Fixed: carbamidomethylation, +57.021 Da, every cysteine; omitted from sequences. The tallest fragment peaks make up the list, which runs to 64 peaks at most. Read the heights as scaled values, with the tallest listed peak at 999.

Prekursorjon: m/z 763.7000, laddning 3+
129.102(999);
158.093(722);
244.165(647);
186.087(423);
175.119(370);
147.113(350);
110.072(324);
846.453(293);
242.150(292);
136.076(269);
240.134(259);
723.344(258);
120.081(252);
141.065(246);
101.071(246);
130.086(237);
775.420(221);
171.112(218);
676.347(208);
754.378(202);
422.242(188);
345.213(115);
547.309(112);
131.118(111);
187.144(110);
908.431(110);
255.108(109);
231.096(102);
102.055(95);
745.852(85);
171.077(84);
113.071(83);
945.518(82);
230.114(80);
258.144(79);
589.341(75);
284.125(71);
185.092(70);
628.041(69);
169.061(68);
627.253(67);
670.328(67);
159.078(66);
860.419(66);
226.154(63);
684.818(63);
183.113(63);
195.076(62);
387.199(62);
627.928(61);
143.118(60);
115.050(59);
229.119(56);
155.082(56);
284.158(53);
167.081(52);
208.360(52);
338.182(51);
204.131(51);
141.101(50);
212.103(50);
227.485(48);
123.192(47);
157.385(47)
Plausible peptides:
#1 NASMNTQHGTATEVAVETTTPK with an M+1 precursor [90%]
PTMs: none
Calculated monoisotopic mass: 2287.0750 Da
Backbone bonds with an ion: 9 of 21
From protein: Tyrosine-protein kinase BAZ1B (BAZ1B, Q9UIG0)
Residues: 964-985
Peak labels: 147.113 = y1, 244.165 = y2, 345.213 = y3, 547.309 = y5, 676.347 = y6, 775.420 = y7, 846.453 = y8, 945.518 = y9, 186.087 = b2, 129.102 = y1-H2O, 130.086 = y1-NH3, 226.154 = y2-H2O, 169.061 = b2-NH3, 255.108 = b3-H2O, 158.093 = a2, 212.103 = GTA-H2O internal, 230.114 = GTA internal, 101.071 = imm(Q), 102.055 = imm(E), 110.072 = imm(H)

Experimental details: Sample origin: Homo sapiens. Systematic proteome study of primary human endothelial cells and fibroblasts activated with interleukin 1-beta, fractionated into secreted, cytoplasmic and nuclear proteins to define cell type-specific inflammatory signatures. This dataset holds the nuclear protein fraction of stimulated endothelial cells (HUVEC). Sample conditions: strain: HUVEC (primary human umbilical vein endothelial cells); material: endothelial cells; treatment: interleukin 1-beta; extract: nuclear protein fraction; method: label-free DDA, Q Exactive. Enzyme used for proteolysis: trypsin. The data were collected using HCD fragmentation.